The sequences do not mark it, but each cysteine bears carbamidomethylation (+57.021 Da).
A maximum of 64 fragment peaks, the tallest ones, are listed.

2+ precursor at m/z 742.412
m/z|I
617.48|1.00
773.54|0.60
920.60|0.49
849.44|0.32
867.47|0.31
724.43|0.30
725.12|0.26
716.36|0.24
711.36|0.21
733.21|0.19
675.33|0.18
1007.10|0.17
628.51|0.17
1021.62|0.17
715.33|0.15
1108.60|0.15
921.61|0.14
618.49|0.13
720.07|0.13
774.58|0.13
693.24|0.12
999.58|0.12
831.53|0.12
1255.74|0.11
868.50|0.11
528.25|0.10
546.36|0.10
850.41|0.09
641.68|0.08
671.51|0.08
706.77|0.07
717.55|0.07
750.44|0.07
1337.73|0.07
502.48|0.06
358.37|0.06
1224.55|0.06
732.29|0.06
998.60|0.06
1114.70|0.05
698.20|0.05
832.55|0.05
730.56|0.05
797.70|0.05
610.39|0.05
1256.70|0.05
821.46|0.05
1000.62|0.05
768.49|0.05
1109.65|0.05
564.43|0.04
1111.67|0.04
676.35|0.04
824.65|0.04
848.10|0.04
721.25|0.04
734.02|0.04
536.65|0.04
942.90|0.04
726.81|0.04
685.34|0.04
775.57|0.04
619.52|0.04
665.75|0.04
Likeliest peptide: EVFSTFGVPFLLK - 99%
Mods: none
Molecular formula: C74H110N14O18
Monoisotopic mass: 1482.8123 Da
Cleavages seen: 9 of 12
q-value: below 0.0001
Observed mass: 1482.809 Da
Marked peaks:
546.36 b5-H2O+
564.43 b5+
617.48 y5+
618.49 y5+ M+1
628.51 y11++
711.36 b6+
716.36 y6+
717.55 y6+ M+1
733.21 parent-H2O++
750.44 b7-H2O+
768.49 b7+
773.54 y7+
774.58 y7+ M+1
849.44 b8-H2O+
850.41 b8-H2O+ M+1
867.47 b8+
868.50 b8+ M+1
920.60 y8+
921.61 y8+ M+1
1021.62 y9+
1108.60 y10+
1109.65 y10+ M+1
1111.67 b10+
1224.55 b11+
1255.74 y11+
1256.70 y11+ M+1

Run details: Species sampled: Magallana gigas. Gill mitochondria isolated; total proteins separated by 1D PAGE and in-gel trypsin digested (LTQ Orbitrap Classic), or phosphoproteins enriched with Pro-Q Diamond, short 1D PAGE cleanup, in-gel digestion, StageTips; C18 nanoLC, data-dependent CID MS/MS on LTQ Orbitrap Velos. Experimental condition: material: gill mitochondria; extract: phosphoprotein-enriched mitochondrial proteins. Protease: trypsin. The fragment scans are low resolution (about ±0.5 m/z).